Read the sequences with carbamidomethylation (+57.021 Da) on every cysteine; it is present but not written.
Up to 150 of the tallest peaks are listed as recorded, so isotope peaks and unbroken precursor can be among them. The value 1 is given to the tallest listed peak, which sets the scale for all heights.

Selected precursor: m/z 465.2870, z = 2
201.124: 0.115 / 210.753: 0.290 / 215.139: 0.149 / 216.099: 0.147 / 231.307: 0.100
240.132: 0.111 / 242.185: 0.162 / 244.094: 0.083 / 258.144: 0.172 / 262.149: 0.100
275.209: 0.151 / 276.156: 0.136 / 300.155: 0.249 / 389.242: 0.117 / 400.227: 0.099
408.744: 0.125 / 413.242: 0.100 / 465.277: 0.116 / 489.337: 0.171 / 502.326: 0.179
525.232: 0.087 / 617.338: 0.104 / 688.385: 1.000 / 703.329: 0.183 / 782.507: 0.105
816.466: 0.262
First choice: IKADLLEK
Probability correct: 98%
Precursor error: +0.1 ppm
Share of listed intensity explained: 53%
Cleavages seen: 6 of 7
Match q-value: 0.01
Source protein: S-adenosylmethionine synthase (metK, B1XPB0)
Position in protein: 218-225
Precursor neutral mass: 928.559 Da
Matched peaks: 276.16 y2, 389.24 y3, 502.33 y4, 617.34 y5, 688.39 y6, 408.74 y7^2+, 242.19 b2, 258.14 y2-18, 400.23 y7-17^2+, 300.16 int(ADL), 413.24 int(ADLL)

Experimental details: Species in the dataset: Synechococcus sp. and Picosynechococcus sp. PCC 7002. The sample: strain: PCC 7002; material: cells; medium: A+ medium, 37 °C, continuous light; treatment: biotin-phenol 2.5 mM 30 min then H2O2 10 mM 1 min (APEX2 labelling); extract: streptavidin enrichment of biotinylated proteins, on-bead trypsin digest. Proteolysis: trypsin. Instrument used: Q Exactive HF-X. Multiply charged fragments may be listed at their singly charged m/z, since the data were charge-deconvoluted.